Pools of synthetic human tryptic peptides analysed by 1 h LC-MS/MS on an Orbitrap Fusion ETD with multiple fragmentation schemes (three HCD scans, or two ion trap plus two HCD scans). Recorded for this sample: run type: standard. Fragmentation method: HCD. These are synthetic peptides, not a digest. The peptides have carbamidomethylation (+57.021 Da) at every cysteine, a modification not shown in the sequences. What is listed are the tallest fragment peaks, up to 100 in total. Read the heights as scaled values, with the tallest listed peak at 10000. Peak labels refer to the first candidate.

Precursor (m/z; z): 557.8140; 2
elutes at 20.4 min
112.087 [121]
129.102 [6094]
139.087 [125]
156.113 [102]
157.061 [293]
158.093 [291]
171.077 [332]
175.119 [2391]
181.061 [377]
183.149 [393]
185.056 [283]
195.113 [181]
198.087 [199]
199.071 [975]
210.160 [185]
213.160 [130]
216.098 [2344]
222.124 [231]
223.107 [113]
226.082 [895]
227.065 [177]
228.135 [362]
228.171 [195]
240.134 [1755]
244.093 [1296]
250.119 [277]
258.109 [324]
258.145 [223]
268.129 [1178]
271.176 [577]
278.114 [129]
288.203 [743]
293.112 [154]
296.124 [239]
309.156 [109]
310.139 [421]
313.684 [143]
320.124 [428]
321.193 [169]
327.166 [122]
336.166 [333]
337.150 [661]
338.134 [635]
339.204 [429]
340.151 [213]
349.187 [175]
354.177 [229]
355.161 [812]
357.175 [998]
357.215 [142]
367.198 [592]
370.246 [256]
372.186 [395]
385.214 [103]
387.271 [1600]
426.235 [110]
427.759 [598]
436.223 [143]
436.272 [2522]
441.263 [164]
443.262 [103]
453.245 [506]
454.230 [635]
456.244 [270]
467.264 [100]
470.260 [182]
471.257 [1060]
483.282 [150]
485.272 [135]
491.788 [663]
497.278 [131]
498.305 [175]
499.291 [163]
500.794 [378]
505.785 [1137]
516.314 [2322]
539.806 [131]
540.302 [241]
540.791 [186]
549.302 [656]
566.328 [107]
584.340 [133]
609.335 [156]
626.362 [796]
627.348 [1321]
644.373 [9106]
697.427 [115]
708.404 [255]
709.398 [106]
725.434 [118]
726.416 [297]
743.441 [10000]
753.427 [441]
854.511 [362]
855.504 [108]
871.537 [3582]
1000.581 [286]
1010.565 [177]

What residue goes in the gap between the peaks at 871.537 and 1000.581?
The gap amounts to 129.044; the matching residue is glutamate (E) at residue mass 129.043.

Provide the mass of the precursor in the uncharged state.
Subtract 1.00728 from the m/z and multiply the result by 2: 1113.613 Da.

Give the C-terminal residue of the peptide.
Arginine, i.e. R.

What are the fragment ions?
112.087 imm(R-NH3)
158.093 y1-NH3
175.119 y1
213.160 VL internal
216.098 a2
226.082 b2-H2O
227.065 b2-NH3
228.135 VQ internal
228.171 KV internal
240.134 EK-H2O internal
244.093 b2
258.109 QE internal
258.145 EK internal
271.176 y2-NH3
288.203 y2
313.684 y5-H2O++
339.204 EKV-H2O internal
354.177 b3-H2O
355.161 b3-NH3
357.175 VQE internal
357.215 EKV internal
370.246 y3-NH3
372.186 b3
387.271 y3
427.759 y7-NH3++
436.272 y7++
443.262 a4
453.245 b4-H2O
454.230 b4-NH3
456.244 VQEV internal
470.260 QEVL internal
471.257 b4
485.272 EKVQ internal
491.788 y8-H2O++
498.305 y4-H2O
499.291 y4-NH3
500.794 y8++
516.314 y4
549.302 precursor-NH3++
626.362 y5-H2O
627.348 y5-NH3
644.373 y5
725.434 y6-H2O
726.416 y6-NH3
743.441 y6
854.511 y7-NH3
871.537 y7
1000.581 y8

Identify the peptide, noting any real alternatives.
NEKVQEVLR
How sure: 0.99
Other possibilities: none